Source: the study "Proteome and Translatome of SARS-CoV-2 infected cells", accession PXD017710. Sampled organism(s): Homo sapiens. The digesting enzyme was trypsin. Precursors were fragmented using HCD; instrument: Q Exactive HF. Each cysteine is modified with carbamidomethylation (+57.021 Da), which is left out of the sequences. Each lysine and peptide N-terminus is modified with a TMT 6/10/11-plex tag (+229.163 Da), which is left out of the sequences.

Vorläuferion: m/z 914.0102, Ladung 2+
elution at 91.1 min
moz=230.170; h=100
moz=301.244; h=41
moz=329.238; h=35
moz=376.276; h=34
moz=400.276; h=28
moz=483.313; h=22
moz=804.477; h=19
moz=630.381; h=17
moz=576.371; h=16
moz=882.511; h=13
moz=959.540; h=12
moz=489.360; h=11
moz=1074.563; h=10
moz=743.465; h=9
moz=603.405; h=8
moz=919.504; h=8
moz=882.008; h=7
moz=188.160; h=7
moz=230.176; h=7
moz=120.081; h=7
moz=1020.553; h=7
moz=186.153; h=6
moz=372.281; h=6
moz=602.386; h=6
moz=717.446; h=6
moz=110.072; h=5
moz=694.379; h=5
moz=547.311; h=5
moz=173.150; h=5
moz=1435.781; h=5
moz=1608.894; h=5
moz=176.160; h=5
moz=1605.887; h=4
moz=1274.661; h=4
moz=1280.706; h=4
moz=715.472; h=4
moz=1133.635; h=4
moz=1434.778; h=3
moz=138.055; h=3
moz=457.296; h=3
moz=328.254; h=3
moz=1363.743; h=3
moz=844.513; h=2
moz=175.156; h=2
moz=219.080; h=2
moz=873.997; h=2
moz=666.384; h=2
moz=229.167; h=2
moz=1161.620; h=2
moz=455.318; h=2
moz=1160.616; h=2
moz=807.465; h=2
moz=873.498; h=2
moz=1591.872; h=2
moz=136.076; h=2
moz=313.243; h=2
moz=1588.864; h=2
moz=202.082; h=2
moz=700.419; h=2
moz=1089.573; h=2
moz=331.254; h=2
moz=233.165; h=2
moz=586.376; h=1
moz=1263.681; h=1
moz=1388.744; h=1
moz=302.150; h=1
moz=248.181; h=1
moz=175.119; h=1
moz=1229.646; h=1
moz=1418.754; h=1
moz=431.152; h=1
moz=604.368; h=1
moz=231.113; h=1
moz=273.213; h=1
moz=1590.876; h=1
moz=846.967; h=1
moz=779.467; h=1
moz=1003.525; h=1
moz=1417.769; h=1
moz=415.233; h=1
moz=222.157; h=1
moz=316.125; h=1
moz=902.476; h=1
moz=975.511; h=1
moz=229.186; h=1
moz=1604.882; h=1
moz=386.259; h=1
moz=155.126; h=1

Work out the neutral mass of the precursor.
Neutral mass: 1826.006 Da; formula: (m/z − 1.00728) × 2.

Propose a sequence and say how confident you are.
VAM[+15.9949]FLTDSNNIK
Probability: 0.99
Alternative assignments: n/a

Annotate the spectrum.
376.28 (y1), 489.36 (y2), 603.41 (y3), 717.45 (y4), 804.48 (y5), 919.50 (y6), 1020.55 (y7), 1133.64 (y8), 1280.71 (y9), 329.24 (b1), 400.28 (b2), 547.31 (b3), 694.38 (b4), 807.47 (b5), 586.38 (y3-NH3), 700.42 (y4-NH3), 902.48 (y6-NH3), 1003.53 (y7-NH3), 1263.68 (y9-NH3), 1363.74 (y10-CH4SO), 1434.78 (y11-CH4SO), 483.31 (b3-CH4SO), 630.38 (b4-CH4SO), 743.47 (b5-CH4SO), 844.51 (b6-CH4SO), 959.54 (b7-CH4SO), 1160.62 (b9-CH4SO), 1274.66 (b10-CH4SO), 301.24 (a1), 372.28 (a2), 666.38 (a4), 779.47 (a5), 882.01 (precursor-CH4SO^2), 202.08 (int. SN), 219.08 (int. AM[+15.9949]), 316.13 (int. SNN), 431.15 (int. DSNN), 120.08 (imm(F)), 230.17 (tag ion), 882.51 (precursor-CH4SO^2+i), 1161.62 (b9-CH4SO+i), 1435.78 (y11-CH4SO+i)

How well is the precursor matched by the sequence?
The computed m/z is 914.0080; the error is therefore +2.5 ppm.

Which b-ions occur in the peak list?
b1, b2, b3, b4 and b5.